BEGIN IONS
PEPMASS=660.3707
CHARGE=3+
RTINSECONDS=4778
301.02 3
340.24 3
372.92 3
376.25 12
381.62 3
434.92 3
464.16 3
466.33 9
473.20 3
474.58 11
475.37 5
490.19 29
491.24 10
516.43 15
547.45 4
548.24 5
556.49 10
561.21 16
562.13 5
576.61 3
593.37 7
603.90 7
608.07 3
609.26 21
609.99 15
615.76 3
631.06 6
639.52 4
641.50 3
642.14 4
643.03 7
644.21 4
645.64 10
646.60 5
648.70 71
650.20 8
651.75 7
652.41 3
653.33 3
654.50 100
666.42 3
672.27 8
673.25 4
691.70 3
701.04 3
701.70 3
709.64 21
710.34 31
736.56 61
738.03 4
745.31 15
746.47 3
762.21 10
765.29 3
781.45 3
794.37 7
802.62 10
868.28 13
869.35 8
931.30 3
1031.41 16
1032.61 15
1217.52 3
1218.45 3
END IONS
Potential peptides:
* [TMT6plex]-LSLEPVYWNSANK[TMT6plex] - 0.99
Elemental formula: C86[13C]8H145N19[15N]2O25; Precursor error: -1.4 ppm; Cleavages seen: 8 of 12; Organism: Mus musculus; Measured neutral mass: 1978.090 Da; Termini: one end was not made by the enzyme; Residues the ladder does not order: L1-E4, P5-V6
Ion assignments: 736.56 = b11-H2O(2+), 710.34 = b10(2+), 490.19 = y2, 609.26 = b8(2+), 1031.41 = b7, 561.21 = y3, 745.31 = b11(2+) or y5-NH3, 516.43 = b7(2+), 868.28 = b6, 376.25 = y1, 474.58 = y6(2+), 802.62 = b12(2+), 556.49 = y7(2+), 762.21 = y5, 491.24 = y2 iso1, 672.27 = b4, 869.35 = b6 iso1, 562.13 = y3 iso1, 673.25 = b4 iso1, 473.20 = y2-NH3, 1217.52 = b8, 666.42 = b9(2+), 1218.45 = b8 iso1

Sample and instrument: The origin of the sample is Mus musculus. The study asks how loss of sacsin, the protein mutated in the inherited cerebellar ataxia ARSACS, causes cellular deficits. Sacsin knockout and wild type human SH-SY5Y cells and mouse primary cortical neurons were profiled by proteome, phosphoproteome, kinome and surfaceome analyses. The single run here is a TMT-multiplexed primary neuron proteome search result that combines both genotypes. Proteins were proteolysed with trypsin. Acquired with CID fragmentation. Expect fragment mass errors of up to 0.5 m/z.